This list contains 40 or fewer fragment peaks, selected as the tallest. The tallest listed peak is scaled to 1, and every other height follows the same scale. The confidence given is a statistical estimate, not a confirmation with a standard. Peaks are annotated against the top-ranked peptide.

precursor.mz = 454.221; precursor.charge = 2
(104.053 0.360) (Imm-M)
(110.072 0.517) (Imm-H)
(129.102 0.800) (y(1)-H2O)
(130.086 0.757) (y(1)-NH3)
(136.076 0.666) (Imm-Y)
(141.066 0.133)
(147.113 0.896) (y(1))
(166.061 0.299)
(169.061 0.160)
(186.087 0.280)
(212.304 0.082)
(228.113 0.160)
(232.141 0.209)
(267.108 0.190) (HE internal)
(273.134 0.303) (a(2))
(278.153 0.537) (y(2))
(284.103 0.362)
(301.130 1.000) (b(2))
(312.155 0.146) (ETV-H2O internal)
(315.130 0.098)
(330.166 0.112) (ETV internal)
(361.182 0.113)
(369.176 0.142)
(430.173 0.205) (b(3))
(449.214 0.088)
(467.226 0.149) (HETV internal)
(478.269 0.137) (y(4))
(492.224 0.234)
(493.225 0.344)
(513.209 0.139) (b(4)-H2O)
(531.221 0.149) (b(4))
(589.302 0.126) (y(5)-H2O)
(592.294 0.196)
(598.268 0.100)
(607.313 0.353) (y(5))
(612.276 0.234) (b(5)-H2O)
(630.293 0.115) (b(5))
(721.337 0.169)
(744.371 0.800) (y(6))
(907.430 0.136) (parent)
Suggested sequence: YHETVMK
How sure: near certain
Modified residues: none | Calculated mass: 906.4269 Da | Bond coverage: 6 of 6 | Protein's organism: Bacillus subtilis

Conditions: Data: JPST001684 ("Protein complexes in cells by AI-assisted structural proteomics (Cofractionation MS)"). Sample organism: Bacillus subtilis subsp. subtilis str. 168. Recorded for this sample: strain: 168. The enzyme used for digestion was trypsin. Acquisition instrument: Q Exactive.